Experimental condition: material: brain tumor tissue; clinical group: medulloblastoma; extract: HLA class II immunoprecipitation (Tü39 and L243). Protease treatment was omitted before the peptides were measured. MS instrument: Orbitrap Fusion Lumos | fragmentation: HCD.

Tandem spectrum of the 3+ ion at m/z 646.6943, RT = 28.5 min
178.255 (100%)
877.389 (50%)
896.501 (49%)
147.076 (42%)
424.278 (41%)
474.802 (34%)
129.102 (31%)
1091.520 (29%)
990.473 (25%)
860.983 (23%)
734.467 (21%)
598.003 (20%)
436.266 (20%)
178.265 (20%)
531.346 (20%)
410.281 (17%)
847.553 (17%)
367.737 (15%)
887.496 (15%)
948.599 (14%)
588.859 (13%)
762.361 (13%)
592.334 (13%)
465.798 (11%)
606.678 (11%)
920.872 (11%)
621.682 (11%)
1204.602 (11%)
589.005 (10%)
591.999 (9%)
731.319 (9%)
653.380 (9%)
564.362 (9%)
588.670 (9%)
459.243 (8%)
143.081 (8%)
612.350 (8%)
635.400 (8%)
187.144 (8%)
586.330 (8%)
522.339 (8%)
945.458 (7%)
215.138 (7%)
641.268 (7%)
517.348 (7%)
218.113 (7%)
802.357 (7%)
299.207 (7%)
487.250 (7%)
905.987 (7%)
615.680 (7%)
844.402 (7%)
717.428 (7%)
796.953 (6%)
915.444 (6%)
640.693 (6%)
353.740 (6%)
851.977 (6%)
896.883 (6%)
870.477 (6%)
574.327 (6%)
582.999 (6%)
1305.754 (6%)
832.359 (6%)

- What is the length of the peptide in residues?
  19 residues in total.

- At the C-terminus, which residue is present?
  G, glycine.

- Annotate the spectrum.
  147.076 -> y2; 218.113 -> y3; 762.361 -> y8; 877.389 -> y9; 990.473 -> y10; 1091.520 -> y11; 1204.602 -> y12; 299.207 -> b3; 436.266 -> b4; 564.362 -> b5; 635.400 -> b6; 734.467 -> b7; 367.737 -> b7++; 847.553 -> b8; 424.278 -> b8++; 948.599 -> b9; 474.802 -> b9++; 531.346 -> b10++; 588.859 -> b11++; 1305.754 -> b12; 653.380 -> b12++; 717.428 -> b13++; 860.983 -> b16++; 896.501 -> b17++; 465.798 -> b9-H2O++; 522.339 -> b10-H2O++; 851.977 -> b16-H2O++; 887.496 -> b17-H2O++; 640.693 -> p-H2O+++; 143.081 -> int(AA); 187.144 -> int(LT-CO); 215.138 -> int(LT)

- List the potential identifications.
  KAVHKAVLTIDEKGTEAAG (confidence 99%)

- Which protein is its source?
  Alpha-1-antitrypsin (SERPINA1, P01009), residues 355 to 373.

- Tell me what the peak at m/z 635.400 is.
  The ion b6 accounts for m/z 635.400: the first 6 residues (KAVHKA), charge 1+.

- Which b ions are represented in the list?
  b3, b4, b5, b6, b7, b8, b9, b10, b11, b12, b13, b16 and b17.